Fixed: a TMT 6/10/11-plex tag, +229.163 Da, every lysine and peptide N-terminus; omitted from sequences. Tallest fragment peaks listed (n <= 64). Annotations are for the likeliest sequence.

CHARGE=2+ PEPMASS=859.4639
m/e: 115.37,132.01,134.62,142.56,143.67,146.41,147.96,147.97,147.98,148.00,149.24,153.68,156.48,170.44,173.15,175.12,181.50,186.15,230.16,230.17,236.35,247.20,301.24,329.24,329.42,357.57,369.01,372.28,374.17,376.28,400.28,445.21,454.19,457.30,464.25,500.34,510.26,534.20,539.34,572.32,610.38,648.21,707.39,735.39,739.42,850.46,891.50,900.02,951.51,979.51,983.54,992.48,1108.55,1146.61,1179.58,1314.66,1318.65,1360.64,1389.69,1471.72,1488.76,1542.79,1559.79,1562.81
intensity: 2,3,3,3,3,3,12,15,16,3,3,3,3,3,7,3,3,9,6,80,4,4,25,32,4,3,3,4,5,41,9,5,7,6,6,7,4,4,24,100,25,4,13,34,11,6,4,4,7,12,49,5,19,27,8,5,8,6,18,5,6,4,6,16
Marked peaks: 230.17 is whole tag, 301.24 is a1, 329.24 is b1, 372.28 is a2, 374.17 is internal PFE, 376.28 is y1, 400.28 is b2, 445.21 is internal PFEA, 457.30 is b3, 539.34 is y2, 572.32 is b4, 610.38 is y3, 707.39 is a5, 735.39 is b5, 739.42 is y4, 850.46 is parent-H2O++, 951.51 is a7, 979.51 is b7, 983.54 is y6, 1108.55 is b8, 1146.61 is y7, 1179.58 is b9, 1318.65 is y9, 1389.69 is y10
Likeliest peptide: VAGDYPFEAYK (confidence 0.99)
Modifications: only the fixed ones | Molecular formula: C76[13C]8H122N14[15N]2O22 | Theoretical neutral mass: 1716.9129 Da | Cleavages seen: 9 of 10 | Precursor neutral mass: 1716.913 Da

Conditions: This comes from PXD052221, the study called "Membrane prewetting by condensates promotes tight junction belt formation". The sample comes from Canis lupus familiaris. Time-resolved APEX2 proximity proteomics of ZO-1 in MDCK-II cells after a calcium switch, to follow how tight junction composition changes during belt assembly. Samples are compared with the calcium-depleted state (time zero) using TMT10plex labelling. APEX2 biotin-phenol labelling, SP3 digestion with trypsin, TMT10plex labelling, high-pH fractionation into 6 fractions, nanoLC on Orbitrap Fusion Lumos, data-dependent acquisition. Sample details: strain: MDCK-II. The protease here was trypsin. Source instrument: Orbitrap Fusion Lumos.